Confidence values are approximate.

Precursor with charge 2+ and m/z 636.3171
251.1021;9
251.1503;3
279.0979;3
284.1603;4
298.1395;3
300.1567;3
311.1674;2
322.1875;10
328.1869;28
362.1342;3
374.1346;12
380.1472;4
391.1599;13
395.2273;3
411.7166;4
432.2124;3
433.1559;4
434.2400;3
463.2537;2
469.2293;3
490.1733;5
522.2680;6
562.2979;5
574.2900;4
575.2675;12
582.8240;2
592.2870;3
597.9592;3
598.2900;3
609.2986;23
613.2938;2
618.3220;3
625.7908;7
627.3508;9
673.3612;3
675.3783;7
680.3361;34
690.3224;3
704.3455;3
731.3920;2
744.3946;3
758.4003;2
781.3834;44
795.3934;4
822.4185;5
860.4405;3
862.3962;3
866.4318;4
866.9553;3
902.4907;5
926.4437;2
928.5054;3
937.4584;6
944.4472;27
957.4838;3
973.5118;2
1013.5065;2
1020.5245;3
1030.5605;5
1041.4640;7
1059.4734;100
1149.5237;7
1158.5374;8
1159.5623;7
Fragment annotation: 322.1875 y2 +FR, 522.2680 y4 +AE, 609.2986 y5 +S, 680.3361 y6 +A, 781.3834 y7 +T, 944.4472 y8 +Y, 1059.4734 y9 +D, 1158.5374 y10 +V, 328.1869 b3 +LVD, 926.4437 y8-H2O, 1041.4640 y9-H2O, 574.2900 b5-H2O, 251.1021 internal DY-CO, 279.0979 internal DY, 362.1342 internal DYT-H2O, 380.1472 internal DYT
Leading candidate: LVDYTASAEFR
How sure: confident, 99%
Mods: none; Precursor error: +0.2 ppm; Share of listed intensity explained: 61%; Bond coverage: 8 of 10; Taxon: Myxococcus xanthus; Neutral mass: 1270.620 Da; Residues whose order the peaks leave open: A8-E9, F10-R11

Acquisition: This sample is of Myxococcus xanthus origin. Sample details: material: cells; treatment: biotin 100 µM and cephalexin 35 µg/ml; time: 4 h; medium: 1% CTT liquid medium; extract: streptavidin enrichment of biotinylated proteins, on-bead tryptic digest. Digestion: trypsin. Instrument: Orbitrap Exploris 480, HCD.